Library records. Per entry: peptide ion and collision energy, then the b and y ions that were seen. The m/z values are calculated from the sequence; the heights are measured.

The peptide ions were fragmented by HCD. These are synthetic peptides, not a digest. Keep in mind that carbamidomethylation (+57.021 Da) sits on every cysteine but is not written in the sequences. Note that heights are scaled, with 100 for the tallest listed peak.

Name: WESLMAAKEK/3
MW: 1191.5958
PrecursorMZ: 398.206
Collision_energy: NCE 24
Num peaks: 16
147.113 12 y1
238.147 6 y4²⁺
273.666 16 y5²⁺
276.155 9 y2
316.129 11 b2
339.186 15 y6²⁺
395.728 8 y7²⁺
403.161 5 b3
404.250 17 y3
439.244 35 y8²⁺
475.287 46 y4
503.766 45 y9²⁺
516.245 2 b4
546.325 100 y5
677.365 54 y6
790.449 9 y7

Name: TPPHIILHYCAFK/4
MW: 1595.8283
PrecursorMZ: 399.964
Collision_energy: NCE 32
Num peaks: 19
147.113 94 y1
199.108 14 b2
294.181 57 y2
365.218 35 y3
413.189 56 y6²⁺
434.566 77 y10³⁺
435.225 10 b11³⁺
466.917 72 y11³⁺
469.731 50 y7²⁺
499.267 11 y12³⁺
525.249 74 y4
526.273 33 y8²⁺
582.815 30 y9²⁺
651.345 51 y10²⁺
688.312 100 y5
825.371 49 y6
938.455 37 y7
1051.539 44 y8
1164.623 14 y9

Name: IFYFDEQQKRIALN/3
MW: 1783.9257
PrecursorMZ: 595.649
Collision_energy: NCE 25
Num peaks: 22
133.061 2 y1
246.145 1 y2
261.160 19 b2
317.182 1 y3
424.223 2 b3
430.266 1 y4
485.793 1 y8²⁺
550.315 3 y9²⁺
571.292 1 b4
586.367 1 y5
607.828 5 y10²⁺
678.341 1 b10²⁺
681.362 18 y11²⁺
686.318 1 b5
762.894 100 y12²⁺
770.401 1 b12²⁺
826.943 1 b13²⁺
836.428 31 y13²⁺
842.521 1 y7
970.579 1 y8
1099.622 1 y9
1214.649 1 y10

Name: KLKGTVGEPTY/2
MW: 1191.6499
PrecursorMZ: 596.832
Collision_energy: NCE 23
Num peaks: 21
182.081 14 y1
242.186 5 b2
283.129 7 y2
370.281 7 b3
380.182 100 y3
407.245 2 b8²⁺
455.771 24 b9²⁺
506.295 68 b10²⁺
509.224 2 y4
528.350 4 b5
566.246 4 y5
627.419 13 b6
665.314 3 y6
684.440 3 b7
766.362 1 y7
813.483 57 b8
823.383 3 y8
910.536 1 b9
951.478 4 y9
1011.583 6 b10
1064.562 4 y10

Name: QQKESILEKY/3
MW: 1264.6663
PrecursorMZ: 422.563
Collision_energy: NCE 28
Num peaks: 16
182.081 41 y1
257.124 3 b2
276.655 17 y4²⁺
301.151 2 b5²⁺
310.176 57 y2
333.197 3 y5²⁺
439.219 42 y3
505.282 8 y8²⁺
514.262 3 b4
542.803 23 b9²⁺
552.303 100 y4
601.294 8 b5
665.387 9 y5
714.378 4 b6
752.419 6 y6
881.461 3 y7

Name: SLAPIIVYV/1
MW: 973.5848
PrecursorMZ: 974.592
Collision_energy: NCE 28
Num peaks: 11
201.123 8 b2
272.160 23 b3
281.150 24 y2
369.213 40 b4
482.297 89 b5
493.302 9 y4
595.381 100 b6
694.450 76 b7
703.439 56 y6
774.476 9 y7
857.513 19 b8

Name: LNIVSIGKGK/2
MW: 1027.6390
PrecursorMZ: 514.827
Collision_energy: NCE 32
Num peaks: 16
147.113 18 y1
204.134 9 y2
228.134 100 b2
332.229 6 y3
341.218 29 b3
344.721 1 y7²⁺
389.251 26 y4
401.263 4 y8²⁺
440.287 3 b4
458.285 6 y9²⁺
502.335 17 y5
527.319 1 b5
589.367 64 y6
688.435 55 y7
801.519 32 y8
915.562 14 y9

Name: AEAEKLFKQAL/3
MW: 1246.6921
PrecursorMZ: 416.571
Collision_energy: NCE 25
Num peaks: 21
132.102 9 y1
201.087 35 b2
203.139 6 y2
272.124 1 b3
331.198 3 y3
360.226 1 y6²⁺
401.167 1 b4
424.274 14 y7²⁺
459.293 7 y4
488.795 6 y8²⁺
523.287 3 b9²⁺
524.313 100 y9²⁺
558.806 3 b10²⁺
588.835 36 y10²⁺
606.361 14 y5
642.346 1 b6
719.445 9 y6
789.414 1 b7
847.540 5 y7
917.509 1 b8
976.583 1 y8